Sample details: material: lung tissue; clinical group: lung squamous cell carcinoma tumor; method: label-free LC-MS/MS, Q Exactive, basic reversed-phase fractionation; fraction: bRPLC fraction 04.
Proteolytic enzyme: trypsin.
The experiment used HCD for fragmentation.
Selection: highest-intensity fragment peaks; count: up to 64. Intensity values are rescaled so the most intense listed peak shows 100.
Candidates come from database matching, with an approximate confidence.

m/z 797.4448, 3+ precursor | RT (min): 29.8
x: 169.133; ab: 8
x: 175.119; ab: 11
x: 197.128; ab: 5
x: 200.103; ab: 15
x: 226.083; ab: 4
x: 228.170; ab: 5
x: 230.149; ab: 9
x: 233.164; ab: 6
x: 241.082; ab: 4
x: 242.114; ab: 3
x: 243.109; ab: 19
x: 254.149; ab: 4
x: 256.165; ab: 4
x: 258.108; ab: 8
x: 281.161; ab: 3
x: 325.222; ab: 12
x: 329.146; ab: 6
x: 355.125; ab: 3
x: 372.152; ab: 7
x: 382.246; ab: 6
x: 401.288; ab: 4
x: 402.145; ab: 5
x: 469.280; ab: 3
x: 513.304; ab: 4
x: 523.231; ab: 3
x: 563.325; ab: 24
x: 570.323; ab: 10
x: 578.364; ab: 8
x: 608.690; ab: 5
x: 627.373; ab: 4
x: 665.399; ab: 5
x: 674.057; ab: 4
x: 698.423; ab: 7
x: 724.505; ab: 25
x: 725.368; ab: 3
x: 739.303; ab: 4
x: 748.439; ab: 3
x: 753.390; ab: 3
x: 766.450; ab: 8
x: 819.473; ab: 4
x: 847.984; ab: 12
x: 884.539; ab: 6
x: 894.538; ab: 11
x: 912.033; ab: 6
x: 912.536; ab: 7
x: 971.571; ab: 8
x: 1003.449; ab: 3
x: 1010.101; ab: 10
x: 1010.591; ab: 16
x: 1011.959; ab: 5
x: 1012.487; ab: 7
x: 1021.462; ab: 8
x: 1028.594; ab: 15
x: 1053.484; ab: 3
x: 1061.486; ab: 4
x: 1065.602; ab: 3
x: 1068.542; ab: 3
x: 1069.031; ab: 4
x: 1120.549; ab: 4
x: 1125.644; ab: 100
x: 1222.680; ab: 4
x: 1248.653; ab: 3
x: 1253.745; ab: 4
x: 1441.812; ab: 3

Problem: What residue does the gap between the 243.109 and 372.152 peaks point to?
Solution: Observed 129.043, residue mass 129.043, matched to glutamate (E).

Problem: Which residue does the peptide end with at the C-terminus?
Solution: Arginine, i.e. R.

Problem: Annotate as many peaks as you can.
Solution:
m/z 1125.644: y10
m/z 724.505: y6
m/z 563.325: y10++
m/z 243.109: b2
m/z 1010.591: y9-H2O
m/z 1028.594: y9
m/z 325.222: int(PVK)
m/z 847.984: y16++
m/z 175.119: y1
m/z 1010.101: y19++
m/z 230.149: int(TK)
m/z 169.133: int(PV-CO)
m/z 258.108: int(QE)
m/z 578.364: int(PVKGPV)
m/z 971.571: y8
m/z 372.152: b3
m/z 912.536: y17++ isotope
m/z 884.539: y7
m/z 382.246: int(PVKG)
m/z 912.033: y17++
m/z 197.128: int(PV)
m/z 228.170: int(VK)
m/z 402.145: int(PGSC[+57.0215])
m/z 627.373: y11++
m/z 1253.745: y11
m/z 226.083: b2-NH3
m/z 819.473: y15++
m/z 513.304: int(PVSTK)
m/z 401.288: y3
m/z 254.149: int(GPV)
m/z 1248.653: b12-NH3
m/z 355.125: b3-NH3
m/z 753.390: b7
m/z 1441.812: y13
m/z 242.114: int(PGS)
m/z 1065.602: y20-H2O++

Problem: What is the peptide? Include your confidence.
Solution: [+43.0058]-AQEPVKGPVSTKPGSC[+57.0215]PIILIR
Certainty: almost certain, 99%
Runners-up: nothing close

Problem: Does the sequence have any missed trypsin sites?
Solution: 1 altogether: after K6.

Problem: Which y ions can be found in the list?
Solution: y1, y3, y6, y7, y8, y9, y10, y11, y13, y15, y16, y17 and y19.